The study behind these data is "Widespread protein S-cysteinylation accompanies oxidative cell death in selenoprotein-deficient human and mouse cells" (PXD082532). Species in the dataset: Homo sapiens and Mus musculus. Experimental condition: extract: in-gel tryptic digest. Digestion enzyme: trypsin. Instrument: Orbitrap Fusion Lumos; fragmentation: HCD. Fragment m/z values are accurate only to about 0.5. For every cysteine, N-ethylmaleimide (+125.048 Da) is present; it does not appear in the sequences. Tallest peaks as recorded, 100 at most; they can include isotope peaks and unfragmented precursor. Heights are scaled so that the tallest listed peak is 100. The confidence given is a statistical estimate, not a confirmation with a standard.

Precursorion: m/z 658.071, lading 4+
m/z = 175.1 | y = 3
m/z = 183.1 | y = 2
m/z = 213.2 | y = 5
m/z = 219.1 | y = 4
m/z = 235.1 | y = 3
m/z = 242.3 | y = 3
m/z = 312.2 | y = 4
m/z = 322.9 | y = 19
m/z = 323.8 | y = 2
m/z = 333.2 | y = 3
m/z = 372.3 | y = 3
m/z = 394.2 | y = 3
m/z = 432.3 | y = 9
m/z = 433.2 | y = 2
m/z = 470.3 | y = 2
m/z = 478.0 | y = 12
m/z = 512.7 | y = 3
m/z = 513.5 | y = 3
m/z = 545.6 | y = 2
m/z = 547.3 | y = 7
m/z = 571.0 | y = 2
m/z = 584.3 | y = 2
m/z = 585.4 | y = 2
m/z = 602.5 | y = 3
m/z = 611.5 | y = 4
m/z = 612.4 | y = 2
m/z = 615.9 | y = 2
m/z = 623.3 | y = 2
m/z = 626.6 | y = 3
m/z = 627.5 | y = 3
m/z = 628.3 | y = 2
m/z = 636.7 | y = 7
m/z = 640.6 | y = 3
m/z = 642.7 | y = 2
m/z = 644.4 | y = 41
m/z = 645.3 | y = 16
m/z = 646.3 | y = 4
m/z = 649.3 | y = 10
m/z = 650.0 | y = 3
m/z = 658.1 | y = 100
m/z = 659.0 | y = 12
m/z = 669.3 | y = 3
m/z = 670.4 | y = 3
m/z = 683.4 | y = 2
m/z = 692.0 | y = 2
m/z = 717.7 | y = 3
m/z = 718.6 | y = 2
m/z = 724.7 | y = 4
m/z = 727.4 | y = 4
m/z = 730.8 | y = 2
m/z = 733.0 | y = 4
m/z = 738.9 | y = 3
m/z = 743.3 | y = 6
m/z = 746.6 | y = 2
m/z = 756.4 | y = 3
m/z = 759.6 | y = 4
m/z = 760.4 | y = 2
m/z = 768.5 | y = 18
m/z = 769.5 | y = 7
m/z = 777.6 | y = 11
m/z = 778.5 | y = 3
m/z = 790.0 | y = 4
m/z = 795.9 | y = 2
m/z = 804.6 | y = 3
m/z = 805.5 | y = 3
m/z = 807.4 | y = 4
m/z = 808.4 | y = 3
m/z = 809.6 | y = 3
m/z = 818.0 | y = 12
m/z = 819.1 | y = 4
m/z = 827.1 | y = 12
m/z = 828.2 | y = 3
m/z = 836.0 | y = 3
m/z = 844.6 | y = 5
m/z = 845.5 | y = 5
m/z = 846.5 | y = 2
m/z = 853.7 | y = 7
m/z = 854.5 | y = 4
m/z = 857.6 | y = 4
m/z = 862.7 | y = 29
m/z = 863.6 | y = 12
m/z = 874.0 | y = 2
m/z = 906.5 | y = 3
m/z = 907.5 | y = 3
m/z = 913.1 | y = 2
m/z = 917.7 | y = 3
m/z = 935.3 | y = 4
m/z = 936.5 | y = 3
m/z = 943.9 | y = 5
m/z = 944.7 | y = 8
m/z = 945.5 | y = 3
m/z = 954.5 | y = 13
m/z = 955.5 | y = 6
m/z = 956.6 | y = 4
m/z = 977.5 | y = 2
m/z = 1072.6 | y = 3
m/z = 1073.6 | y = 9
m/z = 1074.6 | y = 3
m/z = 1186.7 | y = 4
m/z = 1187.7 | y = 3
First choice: no peptide assigned